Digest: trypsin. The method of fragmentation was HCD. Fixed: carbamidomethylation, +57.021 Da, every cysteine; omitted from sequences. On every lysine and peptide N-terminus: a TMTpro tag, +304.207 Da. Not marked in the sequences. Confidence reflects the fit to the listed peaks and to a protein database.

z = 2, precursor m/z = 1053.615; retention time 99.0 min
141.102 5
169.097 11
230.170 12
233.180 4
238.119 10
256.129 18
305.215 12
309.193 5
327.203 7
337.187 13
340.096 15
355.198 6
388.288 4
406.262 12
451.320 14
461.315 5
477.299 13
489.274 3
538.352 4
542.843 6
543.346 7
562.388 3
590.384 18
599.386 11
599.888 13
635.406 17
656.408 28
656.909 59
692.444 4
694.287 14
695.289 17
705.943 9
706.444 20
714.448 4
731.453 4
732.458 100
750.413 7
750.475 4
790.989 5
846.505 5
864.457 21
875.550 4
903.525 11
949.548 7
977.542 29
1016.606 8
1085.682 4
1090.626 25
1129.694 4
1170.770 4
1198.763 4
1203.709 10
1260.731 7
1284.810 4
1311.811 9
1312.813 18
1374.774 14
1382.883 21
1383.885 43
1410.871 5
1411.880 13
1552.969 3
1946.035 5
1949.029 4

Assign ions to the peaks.
451.32: y1 +K; 538.35: y2 +S; 635.41: y3 +P; 732.46: y4 +P; 846.51: y5 +N; 903.53: y6 +G; 1016.61: y7 +L; 1129.69: y8 +I; 406.26: b1 +T; 477.30: b2 +A; 590.38: b3 +I; 750.41: b4 +C; 864.46: b5 +N; 977.54: b6 +L; 1090.63: b7 +I; 1203.71: b8 +L; 1260.73: b9 +G; 1374.77: b10 +N; 714.45: y4-H2O; 562.39: a3; 949.55: a6; 305.22: tag ion

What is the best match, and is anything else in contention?
1. TAICNLILGNPPSK, firm, 99%

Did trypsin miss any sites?
None present.

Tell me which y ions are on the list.
y1, y2, y3, y4, y5, y6, y7 and y8.

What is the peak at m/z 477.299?
m/z 477.299 corresponds to b2, i.e. the first 2 residues (TA), charge 1+.